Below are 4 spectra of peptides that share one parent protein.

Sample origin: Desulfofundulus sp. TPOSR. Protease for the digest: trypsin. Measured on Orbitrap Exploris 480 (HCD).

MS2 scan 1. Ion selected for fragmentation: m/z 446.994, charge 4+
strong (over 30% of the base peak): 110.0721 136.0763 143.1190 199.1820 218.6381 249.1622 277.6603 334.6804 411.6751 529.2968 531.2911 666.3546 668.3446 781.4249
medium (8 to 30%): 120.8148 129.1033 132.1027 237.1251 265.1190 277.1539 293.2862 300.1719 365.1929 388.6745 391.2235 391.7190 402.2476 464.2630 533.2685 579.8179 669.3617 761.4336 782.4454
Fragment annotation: 402.2476 is y3 | 531.2911 is y4 | 668.3446 is y5 | 334.6804 is y5^2+ | 781.4249 is y6 | 391.2235 is y6^2+ | 529.2968 is y8^2+ | 579.8179 is y9^2+ | 365.1929 is b4 | 464.2630 is b5 | 143.1190 is a2 | 237.1251 is YT-CO internal | 249.1622 is YL-CO internal | 265.1190 is YT internal | 277.1539 is YL internal | 110.0721 is immonium H | 136.0763 is immonium Y
Interpretation: GLHGVYTYLLHEVQR (prob. 0.99)

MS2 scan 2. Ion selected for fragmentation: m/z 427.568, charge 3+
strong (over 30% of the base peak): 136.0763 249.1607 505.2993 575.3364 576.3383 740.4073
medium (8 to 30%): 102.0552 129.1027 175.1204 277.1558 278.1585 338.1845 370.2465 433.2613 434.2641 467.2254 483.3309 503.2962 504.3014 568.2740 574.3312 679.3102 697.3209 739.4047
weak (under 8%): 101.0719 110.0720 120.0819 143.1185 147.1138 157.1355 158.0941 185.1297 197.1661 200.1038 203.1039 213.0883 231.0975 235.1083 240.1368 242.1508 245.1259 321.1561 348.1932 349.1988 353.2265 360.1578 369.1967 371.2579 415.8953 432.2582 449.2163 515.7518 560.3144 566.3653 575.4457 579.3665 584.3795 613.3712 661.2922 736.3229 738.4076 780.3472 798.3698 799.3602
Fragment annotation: 175.1204 is y1 | 338.1845 is y2 | 467.2254 is y3 | 568.2740 is y4 | 697.3209 is y5 | 798.3698 is y6 | 370.2465 is b3 | 483.3309 is b4 | 584.3795 is b5 | 158.0941 is y1-NH3 | 321.1561 is y2-NH3 | 449.2163 is y3-H2O | 679.3102 is y5-H2O | 780.3472 is y6-H2O | 240.1368 is b2-NH3 | 566.3653 is b5-H2O | 101.0719 is immonium Q | 102.0552 is immonium E | 136.0763 is immonium Y
Interpretation: KQLLTETEYR (prob. 0.99)

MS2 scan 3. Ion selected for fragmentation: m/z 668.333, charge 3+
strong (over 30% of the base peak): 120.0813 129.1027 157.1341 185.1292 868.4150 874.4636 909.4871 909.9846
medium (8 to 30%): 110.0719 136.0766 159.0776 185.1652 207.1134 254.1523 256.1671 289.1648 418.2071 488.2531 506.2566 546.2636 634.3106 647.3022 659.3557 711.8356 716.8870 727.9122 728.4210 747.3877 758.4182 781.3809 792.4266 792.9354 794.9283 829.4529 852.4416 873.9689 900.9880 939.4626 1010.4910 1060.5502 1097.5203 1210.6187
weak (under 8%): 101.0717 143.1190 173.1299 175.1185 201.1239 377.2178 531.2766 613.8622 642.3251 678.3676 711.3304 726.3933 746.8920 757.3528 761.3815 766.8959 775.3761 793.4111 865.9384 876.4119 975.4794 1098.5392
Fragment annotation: 175.1185 is y1 | 377.2178 is y3 | 506.2566 is y4 | 634.3106 is y5 | 781.3809 is y6 | 868.4150 is y7 | 939.4626 is y8 | 1010.4910 is y9 | 1097.5203 is y10 | 1210.6187 is y11 | 159.0776 is b2 | 488.2531 is y4-H2O | 254.1523 is b3-H2O | 775.3761 is b8-H2O | 975.4794 is b10-H2O | 101.0717 is immonium Q | 120.0813 is immonium F
Interpretation: ASLATDSFLSAASFQETTR (prob. 0.99)
Probable co-eluting peptide: ALAYEVERQIAVLQEGGR/3 at m/z 668.03, with 185.1292 is b2 | 256.1671 is b3 | 418.2071 is y4 | 546.2636 is y5 | 758.4182 is y7 | 829.4529 is y8

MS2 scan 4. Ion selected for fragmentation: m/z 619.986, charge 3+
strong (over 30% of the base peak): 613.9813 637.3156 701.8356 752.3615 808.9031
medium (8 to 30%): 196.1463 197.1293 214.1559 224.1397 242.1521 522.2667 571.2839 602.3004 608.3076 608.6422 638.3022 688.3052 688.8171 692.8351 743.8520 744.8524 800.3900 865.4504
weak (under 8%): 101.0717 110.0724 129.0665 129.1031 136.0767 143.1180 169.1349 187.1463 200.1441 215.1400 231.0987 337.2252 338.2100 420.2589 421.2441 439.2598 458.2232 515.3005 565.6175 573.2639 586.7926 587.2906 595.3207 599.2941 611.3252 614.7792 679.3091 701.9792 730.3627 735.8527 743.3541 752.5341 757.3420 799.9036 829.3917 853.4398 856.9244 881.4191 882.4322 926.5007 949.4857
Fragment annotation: 595.3207 is y4 | 522.2667 is y7^2+ | 586.7926 is y8^2+ | 637.3156 is y9^2+ | 701.8356 is y10^2+ | 752.3615 is y11^2+ | 808.9031 is y12^2+ | 865.4504 is y13^2+ | 242.1521 is b2 | 129.1031 is y1-H2O | 692.8351 is y10-H2O^2+ | 743.3541 is y11-H2O^2+ | 743.8520 is y11-NH3^2+ | 799.9036 is y12-H2O^2+ | 800.3900 is y12-NH3^2+ | 856.9244 is y13-NH3^2+ | 224.1397 is b2-H2O | 337.2252 is b3-H2O | 338.2100 is b3-NH3 | 439.2598 is b4-NH3 | 101.0717 is a1 | 214.1559 is a2 | 613.9813 is precursor-H2O^3+ | 187.1463 is LT-CO internal | 197.1293 is LT-H2O internal | 215.1400 is LT internal | 231.0987 is TE internal | 136.0767 is immonium Y | 587.2906 is y8^2+ 13C
Interpretation: QLLTETEYREYREK (prob. 0.99)

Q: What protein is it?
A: DNA-directed RNA polymerase subunit beta' (rpoC, A0A1M6LZ86, Desulfofundulus thermosubterraneus).

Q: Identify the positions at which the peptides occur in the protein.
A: KQLLTETEYR (147-156), QLLTETEYREYREK (148-161), GLHGVYTYLLHEVQR (994-1008), ASLATDSFLSAASFQETTR (1081-1099).

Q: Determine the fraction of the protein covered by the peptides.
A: Coverage = 49/1169 residues = 4%.